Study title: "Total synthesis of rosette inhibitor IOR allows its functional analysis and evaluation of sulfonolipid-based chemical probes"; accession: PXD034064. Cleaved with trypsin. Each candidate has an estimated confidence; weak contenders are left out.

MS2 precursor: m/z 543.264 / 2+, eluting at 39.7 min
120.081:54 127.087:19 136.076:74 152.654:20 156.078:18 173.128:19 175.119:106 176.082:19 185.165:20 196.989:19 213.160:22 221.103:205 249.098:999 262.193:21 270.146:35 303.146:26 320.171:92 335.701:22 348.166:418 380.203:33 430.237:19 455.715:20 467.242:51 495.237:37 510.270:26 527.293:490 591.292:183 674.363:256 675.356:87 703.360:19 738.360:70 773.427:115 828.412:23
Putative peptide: (pyro)-QHVFPATM(ox)R
Assignment confidence: 95%
Calculated mass: 1084.5124 Da
Explained intensity: 86%
Bond coverage: 4 of 8
Precursor neutral mass: 1084.513 Da
Order taken from the database: Q1-H2, P5-M8
Annotated peaks: 120.08 = imm F, 175.12 = y1, 221.10 = a2, 249.10 = b2, 270.15 = PAT internal, 320.17 = a3, 348.17 = b3, 430.24 = y4-CH4SO, 467.24 = a4, 495.24 = b4, 527.29 = y5-CH4SO, 591.29 = y5, 674.36 = y6-CH4SO, 738.36 = y6, 773.43 = y7-CH4SO